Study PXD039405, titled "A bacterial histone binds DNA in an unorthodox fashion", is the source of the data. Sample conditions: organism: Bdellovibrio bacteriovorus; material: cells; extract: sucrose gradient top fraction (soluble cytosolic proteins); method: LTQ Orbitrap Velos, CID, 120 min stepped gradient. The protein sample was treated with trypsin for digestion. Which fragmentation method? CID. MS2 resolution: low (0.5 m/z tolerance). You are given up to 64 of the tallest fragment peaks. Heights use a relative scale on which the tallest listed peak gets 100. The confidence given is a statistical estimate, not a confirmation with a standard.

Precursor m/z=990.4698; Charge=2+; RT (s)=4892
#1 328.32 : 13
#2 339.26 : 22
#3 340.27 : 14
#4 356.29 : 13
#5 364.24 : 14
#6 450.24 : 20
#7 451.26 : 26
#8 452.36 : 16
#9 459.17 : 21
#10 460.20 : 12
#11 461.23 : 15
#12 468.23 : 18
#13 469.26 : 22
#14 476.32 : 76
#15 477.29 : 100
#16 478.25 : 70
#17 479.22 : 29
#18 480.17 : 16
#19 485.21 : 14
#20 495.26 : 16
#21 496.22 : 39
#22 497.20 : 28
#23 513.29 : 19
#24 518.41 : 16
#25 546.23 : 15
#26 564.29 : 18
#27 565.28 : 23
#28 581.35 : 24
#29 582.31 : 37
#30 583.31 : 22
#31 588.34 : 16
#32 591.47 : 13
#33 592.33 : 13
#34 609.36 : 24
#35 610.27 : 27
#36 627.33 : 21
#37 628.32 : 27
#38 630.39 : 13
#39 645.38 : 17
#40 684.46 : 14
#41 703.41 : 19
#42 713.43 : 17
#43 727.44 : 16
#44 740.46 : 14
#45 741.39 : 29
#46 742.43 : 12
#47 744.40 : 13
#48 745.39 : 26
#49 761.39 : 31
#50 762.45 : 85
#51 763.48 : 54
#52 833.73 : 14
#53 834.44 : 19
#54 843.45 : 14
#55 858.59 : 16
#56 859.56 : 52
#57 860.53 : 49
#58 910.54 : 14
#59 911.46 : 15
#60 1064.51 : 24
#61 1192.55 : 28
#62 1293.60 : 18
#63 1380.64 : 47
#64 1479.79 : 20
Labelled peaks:
mz,ion
461.23,y4
518.41,y5 +G
703.41,y7 +GQ
834.44,y8 +M
1064.51,y10 +TE
1192.55,y12 +GA
1293.60,y13 +T
1380.64,y14 +S
1479.79,y15 +V
740.46,y15++
628.32,y6-H2O
582.31,b6-H2O
Candidate peptides:
  DGTVQVSTGATEMGQGVNTK, probability 90%
Modified residues: none; Elemental formula: C79H134N24O33S; Explained intensity: 18%; Bonds covered: 9 of 19; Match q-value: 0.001; Residues the ladder does not order: D1-Q5, G9-A10, T11-E12, G14-Q15, V17-K20